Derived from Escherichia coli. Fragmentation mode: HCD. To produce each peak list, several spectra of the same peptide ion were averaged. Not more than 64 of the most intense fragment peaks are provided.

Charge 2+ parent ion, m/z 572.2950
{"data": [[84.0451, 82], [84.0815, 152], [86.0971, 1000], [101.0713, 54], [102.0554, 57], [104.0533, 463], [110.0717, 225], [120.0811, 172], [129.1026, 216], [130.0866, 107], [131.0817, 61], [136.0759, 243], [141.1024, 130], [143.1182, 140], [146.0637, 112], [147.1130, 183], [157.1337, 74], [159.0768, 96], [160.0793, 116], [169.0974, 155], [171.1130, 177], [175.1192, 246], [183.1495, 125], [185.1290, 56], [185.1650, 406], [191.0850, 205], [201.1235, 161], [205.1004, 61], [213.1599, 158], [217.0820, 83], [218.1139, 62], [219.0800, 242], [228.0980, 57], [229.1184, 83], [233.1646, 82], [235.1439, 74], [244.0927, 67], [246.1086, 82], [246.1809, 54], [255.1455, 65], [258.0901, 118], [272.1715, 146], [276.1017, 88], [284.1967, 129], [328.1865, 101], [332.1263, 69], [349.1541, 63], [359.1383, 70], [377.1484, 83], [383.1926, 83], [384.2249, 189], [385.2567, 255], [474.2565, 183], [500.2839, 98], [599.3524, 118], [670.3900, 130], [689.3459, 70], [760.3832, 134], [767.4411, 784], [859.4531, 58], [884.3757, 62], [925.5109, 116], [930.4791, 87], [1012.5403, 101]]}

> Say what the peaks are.
86.10 [Imm-L/I]; 104.05 [Imm-M]; 131.08 [int(GT-CO)]; 141.10 [int(PA-CO)]; 143.12 [int(AV-CO)]; 159.08 [int(GT)]; 169.10 [int(PA)]; 171.11 [int(AV)]; 175.12 [y1]; 191.09 [a2]; 201.12 [int(DI-CO)]; 219.08 [b2]; 228.10 [int(SGT-H2O)]; 229.12 [int(DI)]; 246.11 [int(SGT)]; 255.15 [y2-NH3]; 258.09 [b3-H2O]; 272.17 [y2]; 276.10 [b3]; 328.19 [int(VDI)]; 349.15 [a4]; 359.14 [b4-H2O]; 377.15 [b4]; 383.19 [int(PAVD)]; 384.22 [y7++]; 385.26 [y3]; 500.28 [y4]; 599.35 [y5]; 670.39 [y6]; 767.44 [y7]; 925.51 [y9]; 1012.54 [y10]

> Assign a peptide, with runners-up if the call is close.
MSGTPAVDIPR
P(correct): 99%
Alternatives: none in contention

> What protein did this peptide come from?
Ribosomal RNA large subunit methyltransferase E (rlmE, P0C0R7), residues 129 to 139.

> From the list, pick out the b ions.
b2, b3 and b4.

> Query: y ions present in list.
y1, y2, y3, y4, y5, y6, y7, y9 and y10.

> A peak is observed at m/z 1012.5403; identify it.
m/z 1012.5403 is identified as y10, representing the last 10 residues (SGTPAVDIPR), charge 1+.